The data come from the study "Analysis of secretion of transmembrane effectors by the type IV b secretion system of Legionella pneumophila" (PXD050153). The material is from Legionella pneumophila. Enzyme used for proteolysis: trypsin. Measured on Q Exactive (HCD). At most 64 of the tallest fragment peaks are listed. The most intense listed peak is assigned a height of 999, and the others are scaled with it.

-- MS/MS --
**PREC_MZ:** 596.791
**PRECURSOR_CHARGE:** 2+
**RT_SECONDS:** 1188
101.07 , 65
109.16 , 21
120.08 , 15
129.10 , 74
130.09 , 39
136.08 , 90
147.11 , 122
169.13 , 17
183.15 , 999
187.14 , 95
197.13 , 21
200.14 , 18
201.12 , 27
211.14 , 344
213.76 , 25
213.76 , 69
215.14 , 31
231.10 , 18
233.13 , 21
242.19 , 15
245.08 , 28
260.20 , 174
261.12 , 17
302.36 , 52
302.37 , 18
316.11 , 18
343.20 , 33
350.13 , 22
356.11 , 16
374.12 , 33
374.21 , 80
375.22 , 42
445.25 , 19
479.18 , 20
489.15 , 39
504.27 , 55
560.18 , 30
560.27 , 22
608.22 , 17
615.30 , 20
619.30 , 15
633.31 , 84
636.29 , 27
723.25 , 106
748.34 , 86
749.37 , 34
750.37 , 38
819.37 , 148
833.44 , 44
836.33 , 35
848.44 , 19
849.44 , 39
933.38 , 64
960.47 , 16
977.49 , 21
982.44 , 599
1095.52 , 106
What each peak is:
m/z 183.15: a2
m/z 982.44: y8
m/z 211.14: b2
m/z 260.20: y2
m/z 819.37: y7
m/z 147.11: y1
m/z 1095.52: y9
m/z 136.08: imm. Y
m/z 748.34: y6
m/z 633.31: y5
m/z 374.21: b3
m/z 129.10: y1-H2O
m/z 933.38: b8
m/z 504.27: y4
m/z 375.22: y3
m/z 130.09: y1-NH3
m/z 489.15: internal-DEED
m/z 374.12: internal-DEE
m/z 245.08: internal-DE
m/z 350.13: internal-YAD
m/z 560.27: b5
m/z 615.30: y5-H2O
m/z 479.18: internal-YADE
m/z 445.25: b4
m/z 316.11: internal-ADE
m/z 356.11: internal-DEE-H2O
m/z 242.19: y2-H2O
Peptide matches:
- PIYADEEDIK (very high)
Mods: none | Calculated mass: 1191.5659 Da | Bonds covered: 9 of 9 | Neutral mass: 1191.567 Da | Residues the ladder does not order: none